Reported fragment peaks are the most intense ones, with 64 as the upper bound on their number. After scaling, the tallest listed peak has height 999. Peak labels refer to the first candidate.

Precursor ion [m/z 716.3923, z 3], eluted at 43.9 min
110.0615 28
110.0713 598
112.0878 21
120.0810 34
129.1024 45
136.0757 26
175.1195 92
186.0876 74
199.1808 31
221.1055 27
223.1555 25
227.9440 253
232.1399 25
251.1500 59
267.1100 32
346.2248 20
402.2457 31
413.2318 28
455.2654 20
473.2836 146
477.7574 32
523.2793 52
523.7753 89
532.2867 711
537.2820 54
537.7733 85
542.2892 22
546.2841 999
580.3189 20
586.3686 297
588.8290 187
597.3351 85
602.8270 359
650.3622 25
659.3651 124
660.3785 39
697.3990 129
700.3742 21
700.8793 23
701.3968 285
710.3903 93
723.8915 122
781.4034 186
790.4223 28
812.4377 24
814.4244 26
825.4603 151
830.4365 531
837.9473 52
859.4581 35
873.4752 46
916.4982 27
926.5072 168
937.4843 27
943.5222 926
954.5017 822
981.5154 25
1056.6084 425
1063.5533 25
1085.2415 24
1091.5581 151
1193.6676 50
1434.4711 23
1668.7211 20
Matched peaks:
| m/z | ion |
|---|---|
| 110.0713 | imm H |
| 112.0878 | imm R-NH3 |
| 175.1195 | y1 |
| 186.0876 | b2 |
| 223.1555 | HL-CO internal |
| 251.1500 | HL internal |
| 267.1100 | EH internal |
| 402.2457 | y3 |
| 413.2318 | b7++ |
| 473.2836 | y4 |
| 477.7574 | b8++ |
| 537.2820 | b9-H2O++ |
| 537.7733 | b9-NH3++ |
| 546.2841 | b9++ |
| 586.3686 | y5 |
| 588.8290 | y10-NH3++ |
| 597.3351 | y10++ |
| 602.8270 | b10++ |
| 650.3622 | b11-H2O++ |
| 659.3651 | b11++ |
| 697.3990 | b6 |
| 701.3968 | y6 |
| 710.3903 | p-H2O+++ |
| 723.8915 | b12++ |
| 781.4034 | b13++ |
| 812.4377 | y7-H2O |
| 825.4603 | b7 |
| 830.4365 | y7 |
| 837.9473 | b14++ |
| 916.4982 | y15-NH3++ |
| 926.5072 | y8-NH3 |
| 937.4843 | b16++ |
| 943.5222 | y8 |
| 954.5017 | b8 |
| 1056.6084 | y9 |
| 1091.5581 | b9 |
| 1193.6676 | y10 |
Rank 1: GQLRLEQEHLLEDIAQVR
Confidence in the match: near certain
PTMs: none | Molecular formula: C92H155N29O30 | Precursor mass error: +2.6 ppm | Intensity explained: 81% | Bond coverage: 13 of 17 | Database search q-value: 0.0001 | Protein match: Neurofilament heavy polypeptide (Nefh, A0AAX6P4R8) | Location: 162-179

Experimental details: The study covers Mus musculus and Heterocephalus glaber. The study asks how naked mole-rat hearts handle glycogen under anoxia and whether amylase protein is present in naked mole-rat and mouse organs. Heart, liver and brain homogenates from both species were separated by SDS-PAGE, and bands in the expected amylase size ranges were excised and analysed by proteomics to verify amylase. Sample details: extract: in-gel tryptic digest. Proteolysis was carried out with trypsin. Tandem mass spectra were obtained on Orbitrap Exploris 480 by means of HCD fragmentation.